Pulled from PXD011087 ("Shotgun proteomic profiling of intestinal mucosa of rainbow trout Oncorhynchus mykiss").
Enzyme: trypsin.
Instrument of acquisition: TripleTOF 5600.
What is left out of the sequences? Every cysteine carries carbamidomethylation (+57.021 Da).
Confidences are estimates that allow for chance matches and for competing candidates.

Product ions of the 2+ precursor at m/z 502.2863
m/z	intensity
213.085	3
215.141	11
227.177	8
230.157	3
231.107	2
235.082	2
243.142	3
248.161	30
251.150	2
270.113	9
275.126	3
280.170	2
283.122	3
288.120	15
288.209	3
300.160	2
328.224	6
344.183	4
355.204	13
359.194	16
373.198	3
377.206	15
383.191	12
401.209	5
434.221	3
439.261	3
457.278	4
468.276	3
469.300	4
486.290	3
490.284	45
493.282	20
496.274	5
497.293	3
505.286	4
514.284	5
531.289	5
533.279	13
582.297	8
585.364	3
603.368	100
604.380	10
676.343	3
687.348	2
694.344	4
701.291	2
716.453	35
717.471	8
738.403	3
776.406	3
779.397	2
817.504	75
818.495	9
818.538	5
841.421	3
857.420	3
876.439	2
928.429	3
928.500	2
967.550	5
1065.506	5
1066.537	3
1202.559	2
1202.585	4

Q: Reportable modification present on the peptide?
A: No reportable modification.

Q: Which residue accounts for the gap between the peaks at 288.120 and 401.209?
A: The gap amounts to 113.089; the matching residue is leucine or isoleucine (L/I) at residue mass 113.084.

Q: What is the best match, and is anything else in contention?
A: {"GETLILETK": "99%"}

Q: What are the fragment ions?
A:
215.141,int TL
227.177,int LI
248.161,y2
270.113,b3-H2O
288.120,b3
328.224,int TLI
344.183,int ETL
359.194,y3-H2O
377.206,y3
383.191,b4-H2O
401.209,b4
469.300,int LILE
486.290,a5
490.284,y4
493.282,parent-H2O++
496.274,b5-H2O
514.284,b5
585.364,y5-H2O
603.368,y5
716.453,y6
738.403,b7-H2O
817.504,y7

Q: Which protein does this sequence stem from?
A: Oligomycin sensitivity conferral protein (LOC110520444, A0A8C7Q087), residues 163 to 171; it is shared, with other genes numbering 1.

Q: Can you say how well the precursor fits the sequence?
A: That is an error of -1.7 ppm, since the calculated m/z is 502.2871.